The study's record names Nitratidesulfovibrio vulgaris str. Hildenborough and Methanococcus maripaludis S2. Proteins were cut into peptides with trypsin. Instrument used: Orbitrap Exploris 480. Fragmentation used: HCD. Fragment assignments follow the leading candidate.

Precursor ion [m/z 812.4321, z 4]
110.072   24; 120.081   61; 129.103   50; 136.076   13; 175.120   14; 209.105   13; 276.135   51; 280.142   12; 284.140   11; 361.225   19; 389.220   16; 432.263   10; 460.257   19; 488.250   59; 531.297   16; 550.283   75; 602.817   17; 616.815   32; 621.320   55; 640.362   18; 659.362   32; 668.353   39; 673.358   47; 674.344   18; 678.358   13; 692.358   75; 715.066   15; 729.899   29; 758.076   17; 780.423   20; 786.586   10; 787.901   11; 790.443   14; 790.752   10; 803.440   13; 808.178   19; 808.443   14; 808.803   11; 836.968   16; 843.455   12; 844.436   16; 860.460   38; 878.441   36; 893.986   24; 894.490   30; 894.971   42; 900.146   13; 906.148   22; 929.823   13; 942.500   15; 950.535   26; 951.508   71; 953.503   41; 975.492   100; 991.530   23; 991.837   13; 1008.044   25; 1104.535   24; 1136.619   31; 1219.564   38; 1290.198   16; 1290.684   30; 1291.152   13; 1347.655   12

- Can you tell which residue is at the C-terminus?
  It is arginine (R).

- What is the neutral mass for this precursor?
  Subtract 1.00728 from the m/z and multiply the result by 4: 3245.699 Da.

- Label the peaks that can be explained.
    175.120 y1 +R
  550.283 y4 +PMF
  621.320 y5 +A
  692.358 y6 +A
  878.441 y7 +W
  975.492 y8 +P
  488.250 y8++
  1104.535 y9 +E
  1219.564 y10 +D
  1347.655 y11 +K
  787.901 y13++ +NL
  844.436 y14++ +L
  894.971 y15++ +T
  951.508 y16++ +L
  1008.044 y17++ +I
  1290.198 y22++
  860.460 y22+++
  906.148 y23+++ +H
  929.823 y24+++ +A
  953.503 y25+++ +A
  276.135 b3 +AGF
  389.220 b4 +I
  460.257 b5 +A
  531.297 b6 +A
  668.353 b7 +H
  616.815 b12++
  673.358 b13++ +I
  729.899 b14++ +L
  780.423 b15++ +T
  836.968 b16++ +L
  893.986 b17++ +N
  950.535 b18++ +L
  715.066 b20+++ +KD
  1136.619 b21++ +E
  758.076 b21+++
  942.500 y16-H2O++
  361.225 a4
  432.263 a5
  640.362 a7
  808.178 precursor-NH3++++
  209.105 internal-AH
  280.142 internal-AAH
  284.140 internal-PW
  678.358 internal-PDKSHI
  110.072 H immonium
  120.081 F immonium
  894.490 b17++ M+1

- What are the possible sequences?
  AGFIAAHPDKSHILTLNLKDEPWAAPMFR 99%